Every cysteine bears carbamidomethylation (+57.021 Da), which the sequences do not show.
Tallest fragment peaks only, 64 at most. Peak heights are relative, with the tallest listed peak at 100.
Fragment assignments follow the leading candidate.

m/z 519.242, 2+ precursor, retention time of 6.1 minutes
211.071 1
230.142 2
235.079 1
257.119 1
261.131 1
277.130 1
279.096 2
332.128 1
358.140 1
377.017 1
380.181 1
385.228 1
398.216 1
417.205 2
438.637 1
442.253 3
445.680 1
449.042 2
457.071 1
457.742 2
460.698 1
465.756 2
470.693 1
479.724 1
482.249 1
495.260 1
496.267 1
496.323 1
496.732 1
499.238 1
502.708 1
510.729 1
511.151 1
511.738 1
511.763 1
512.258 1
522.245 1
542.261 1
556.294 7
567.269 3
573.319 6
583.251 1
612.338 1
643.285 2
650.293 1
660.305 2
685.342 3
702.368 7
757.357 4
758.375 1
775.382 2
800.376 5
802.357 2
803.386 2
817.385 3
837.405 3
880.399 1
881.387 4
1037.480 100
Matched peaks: prec = 1037.480, y4-NH3 = 556.294, y5 = 702.368, y4 = 573.319, y6-NH3 = 800.376, y3-NH3 = 442.253, y5-NH3 = 685.342, y6 = 817.385, prec-NH3++ = 510.729
Peptide call: GYDENQRR (0.90)
Molecular formula: C41H64N16O16; Monoisotopic mass: 1036.4686 Da; Explained intensity: 64%; Bond coverage: 3 of 7; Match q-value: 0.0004; Protein match: Colicin V production protein CvpA (CCNA_01731, A0A0H3CA62); Organism: Caulobacter vibrioides; Neutral mass: 1036.469 Da

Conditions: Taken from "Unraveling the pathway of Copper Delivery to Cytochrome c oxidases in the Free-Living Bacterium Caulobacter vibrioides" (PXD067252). Taxonomy: Caulobacter vibrioides NA1000. The sample: strain: NA1000; material: whole cells. Proteins were cut into peptides with trypsin. Which instrument? timsTOF Pro.